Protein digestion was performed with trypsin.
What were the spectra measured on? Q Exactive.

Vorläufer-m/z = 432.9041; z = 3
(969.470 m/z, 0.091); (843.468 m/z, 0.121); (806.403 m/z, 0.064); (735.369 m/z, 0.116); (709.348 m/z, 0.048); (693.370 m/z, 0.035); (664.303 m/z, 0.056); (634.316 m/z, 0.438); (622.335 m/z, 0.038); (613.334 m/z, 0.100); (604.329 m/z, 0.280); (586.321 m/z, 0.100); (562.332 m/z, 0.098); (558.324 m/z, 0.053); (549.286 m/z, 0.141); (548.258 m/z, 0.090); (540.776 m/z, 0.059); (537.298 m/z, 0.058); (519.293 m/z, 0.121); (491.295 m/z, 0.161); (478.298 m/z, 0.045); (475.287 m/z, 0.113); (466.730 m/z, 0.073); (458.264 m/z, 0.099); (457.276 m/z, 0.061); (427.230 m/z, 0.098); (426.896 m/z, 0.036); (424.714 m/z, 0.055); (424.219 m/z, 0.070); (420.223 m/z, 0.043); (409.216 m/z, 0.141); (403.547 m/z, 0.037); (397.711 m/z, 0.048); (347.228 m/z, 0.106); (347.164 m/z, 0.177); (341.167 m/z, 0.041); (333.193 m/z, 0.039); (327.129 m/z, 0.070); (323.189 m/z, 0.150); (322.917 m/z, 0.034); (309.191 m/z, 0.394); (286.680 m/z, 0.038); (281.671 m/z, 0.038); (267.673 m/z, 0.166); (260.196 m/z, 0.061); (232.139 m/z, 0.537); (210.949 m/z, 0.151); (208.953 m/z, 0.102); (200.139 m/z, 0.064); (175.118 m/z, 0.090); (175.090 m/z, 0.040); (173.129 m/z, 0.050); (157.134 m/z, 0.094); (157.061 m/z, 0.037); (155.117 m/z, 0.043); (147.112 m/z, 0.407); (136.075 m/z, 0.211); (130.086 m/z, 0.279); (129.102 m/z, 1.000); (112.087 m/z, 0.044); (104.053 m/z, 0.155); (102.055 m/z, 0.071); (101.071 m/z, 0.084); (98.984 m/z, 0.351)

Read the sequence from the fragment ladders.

A neutral mass of 1295.690 Da follows from the precursor at m/z 432.9041 with charge 3+.

For the y series, read from the C-terminus and start from water plus a proton (19.018):
y1 147.112: +128.094 = K
y2 260.196: +113.084 = L/I
y3 347.228: +87.032 = S
y4 475.287: +128.059 = Q
y5 604.329: +129.042 = E
y6 735.369: +131.040 = M
y7 806.403: +71.034 = A
y8 969.470: +163.067 = Y
What remains between the final y ion and the whole peptide (MH+)? 327.23 = an unresolved gap

b-ion ladder, read starting at the N-terminus, from a single proton (1.007):
b2 200.139: +199.132 = perhaps A + K (order unknown)
b4 491.295: +291.156 = perhaps K + Y (order unknown)
b5 562.332: +71.037 = A
b6 693.370: +131.038 = M

b 200.139 plus y 969.470 differs from the neutral mass plus two protons by 128.10 = K

What the steps support is <199.132>KYAMEQSLK; they leave the rest open. L stands for leucine or isoleucine, which have the same mass.

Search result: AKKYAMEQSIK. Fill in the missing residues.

AK accounts for the 199.132 gap (calc. 199.132).
The whole peptide comes to 1295.691 Da, against 1295.690 measured.

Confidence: confident
Annotated peaks: 129.10 is y1-H2O, 147.11 is y1, 604.33 is y5, 130.09 is y1-NH3, 136.08 is imm Y, 491.30 is b4, 104.05 is imm M, 549.29 is y9²⁺, 735.37 is y6, 475.29 is y4, 347.23 is y3, 586.32 is y5-H2O, 613.33 is y10²⁺, 458.26 is y4-NH3, 562.33 is b5, 427.23 is precursor-NH3³⁺, 969.47 is y8, 101.07 is imm Q, 466.73 is b8-H2O²⁺, 102.06 is imm E, 806.40 is y7, 200.14 is b2, 457.28 is y4-H2O, 260.20 is y2, 540.78 is y9-NH3²⁺, 281.67 is b5²⁺, 426.90 is precursor-H2O³⁺, 693.37 is b6